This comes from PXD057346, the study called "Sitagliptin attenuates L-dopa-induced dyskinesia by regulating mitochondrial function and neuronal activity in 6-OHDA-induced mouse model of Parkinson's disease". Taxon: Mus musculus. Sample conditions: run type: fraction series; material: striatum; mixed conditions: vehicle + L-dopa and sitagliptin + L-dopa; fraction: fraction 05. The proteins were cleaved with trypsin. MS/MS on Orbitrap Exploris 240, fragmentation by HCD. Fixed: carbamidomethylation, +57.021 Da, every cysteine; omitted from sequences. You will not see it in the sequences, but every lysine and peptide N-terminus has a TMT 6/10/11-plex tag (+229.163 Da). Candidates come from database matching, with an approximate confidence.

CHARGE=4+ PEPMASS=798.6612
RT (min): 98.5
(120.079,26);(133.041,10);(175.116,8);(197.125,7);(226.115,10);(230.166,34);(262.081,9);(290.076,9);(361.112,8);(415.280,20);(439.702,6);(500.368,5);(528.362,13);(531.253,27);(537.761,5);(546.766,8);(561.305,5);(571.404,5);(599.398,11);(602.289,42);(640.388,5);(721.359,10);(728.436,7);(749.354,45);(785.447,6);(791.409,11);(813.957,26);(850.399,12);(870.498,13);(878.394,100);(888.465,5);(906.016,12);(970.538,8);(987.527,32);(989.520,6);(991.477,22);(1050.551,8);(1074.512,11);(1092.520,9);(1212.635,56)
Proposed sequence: EGDAFELTCEAIGKPQPVMVTWVR
Match confidence: 0.99
Modifications: only the fixed ones | Molecular formula: C137[13C]8H229N33[15N]2O41S2 | Precursor mass error: -12.6 ppm | Intensity explained: 93% | Protein match: Cell adhesion molecule 1 (Cadm1, Q8R5M8) | Position in protein: 262-285 | Order taken from the database: E1-D3, P15-Q16, P17-V18, M19-V20, T21-V23
Fragment ions:
(120.079,26) immonium F;(133.041,10) immonium C(cam);(175.116,8) y1;(197.125,7) int PV;(226.115,10) int PQ;(230.166,34) whole tag;(262.081,9) int TC;(290.076,9) int CE;(361.112,8) int CEA;(415.280,20) int GK;(439.702,6) ?;(500.368,5) ?;(528.362,13) int IGK;(531.253,27) b3;(537.761,5) ?;(546.766,8) ?;(561.305,5) y4;(571.404,5) ?;(599.398,11) int AIGK;(602.289,42) b4;(640.388,5) int GKPQ;(721.359,10) a5;(728.436,7) ?;(749.354,45) b5;(785.447,6) y11²⁺;(791.409,11) y6;(813.957,26) y12²⁺;(850.399,12) a6;(870.498,13) y13²⁺;(878.394,100) b6;(888.465,5) ?;(906.016,12) y14²⁺;(970.538,8) y15²⁺;(987.527,32) y8;(989.520,6) ?;(991.477,22) b7;(1050.551,8) y16²⁺;(1074.512,11) b8-H2O;(1092.520,9) b8;(1212.635,56) y10